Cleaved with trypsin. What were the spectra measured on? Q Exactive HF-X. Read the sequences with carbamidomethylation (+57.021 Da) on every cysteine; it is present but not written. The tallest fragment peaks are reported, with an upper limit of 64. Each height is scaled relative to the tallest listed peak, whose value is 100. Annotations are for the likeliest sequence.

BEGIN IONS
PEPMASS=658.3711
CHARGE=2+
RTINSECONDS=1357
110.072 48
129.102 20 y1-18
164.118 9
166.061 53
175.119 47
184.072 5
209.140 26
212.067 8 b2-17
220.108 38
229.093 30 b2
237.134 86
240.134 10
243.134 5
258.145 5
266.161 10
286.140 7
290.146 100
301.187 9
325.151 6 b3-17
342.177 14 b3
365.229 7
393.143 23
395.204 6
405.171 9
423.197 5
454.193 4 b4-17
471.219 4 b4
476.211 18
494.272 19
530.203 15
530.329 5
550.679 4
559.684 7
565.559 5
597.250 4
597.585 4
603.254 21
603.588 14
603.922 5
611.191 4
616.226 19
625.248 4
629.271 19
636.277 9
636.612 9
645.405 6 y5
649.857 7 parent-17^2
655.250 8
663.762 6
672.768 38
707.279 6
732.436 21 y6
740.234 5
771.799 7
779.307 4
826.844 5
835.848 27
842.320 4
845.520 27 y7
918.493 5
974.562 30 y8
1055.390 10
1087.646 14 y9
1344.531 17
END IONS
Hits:
* NNLELSTQLRK (confidence 0.99)
Theoretical neutral mass: 1314.7256 Da; Mass error: +1.6 ppm; Share of listed intensity explained: 19%; Cleavages seen: 5 of 10; Order taken from the database: T7-K11